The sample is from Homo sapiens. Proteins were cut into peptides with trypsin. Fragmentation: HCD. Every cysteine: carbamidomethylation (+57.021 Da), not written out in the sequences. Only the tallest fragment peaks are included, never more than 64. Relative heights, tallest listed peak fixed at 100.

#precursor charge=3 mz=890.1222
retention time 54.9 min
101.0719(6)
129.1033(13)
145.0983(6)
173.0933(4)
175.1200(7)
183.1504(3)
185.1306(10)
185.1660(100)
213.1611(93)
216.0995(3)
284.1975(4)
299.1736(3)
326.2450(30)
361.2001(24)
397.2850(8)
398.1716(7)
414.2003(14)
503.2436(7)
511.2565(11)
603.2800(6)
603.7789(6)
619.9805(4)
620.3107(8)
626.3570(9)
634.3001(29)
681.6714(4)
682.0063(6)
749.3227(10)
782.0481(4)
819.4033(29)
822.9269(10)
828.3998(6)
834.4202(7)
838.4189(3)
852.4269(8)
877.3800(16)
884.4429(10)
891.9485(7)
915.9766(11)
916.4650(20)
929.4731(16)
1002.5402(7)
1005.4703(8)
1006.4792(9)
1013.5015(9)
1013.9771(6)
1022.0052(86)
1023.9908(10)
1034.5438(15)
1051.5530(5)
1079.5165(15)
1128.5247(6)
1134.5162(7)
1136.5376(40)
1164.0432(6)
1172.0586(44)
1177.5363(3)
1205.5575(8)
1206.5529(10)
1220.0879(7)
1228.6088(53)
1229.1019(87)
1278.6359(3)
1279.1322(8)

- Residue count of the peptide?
  Residue count: 24.

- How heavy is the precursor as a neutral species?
  The m/z less the proton mass (1.00728), all multiplied by 3, is 2667.345 Da.

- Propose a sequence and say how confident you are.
  IVLANDPDADRLAVAEKQDSGEWR [0.99]

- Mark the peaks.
  a2 (185.1660); b2 (213.1611); y22++ isotope (1229.1019); y18++ (1022.0052); y22++ (1228.6088); y21++ (1172.0586); y20++ (1136.5376); b3 (326.2450); y5 (634.3001); y22+++ (819.4033); y2 (361.2001); y7 (877.3800); y19++ (1079.5165); internal-LAND (414.2003); p-NH3+++ (884.4429); internal-LA (185.1306); y10 isotope (1206.5529); y14++ (822.9269); y6 (749.3227); b10-H2O (1006.4792); b6 (626.3570); y18-NH3++ (1013.5015); b4 (397.2850); y10 (1205.5575); y23+++ (852.4269); y8 (1005.4703); y9 (1134.5162); y1 (175.1200); internal-ANDP (398.1716); y8++ (503.2436); y22-NH3++ (1220.0879); y10++ isotope (603.7789); Q immonium (101.0719); y10++ (603.2800); internal-VLA (284.1975); internal-LAN (299.1736)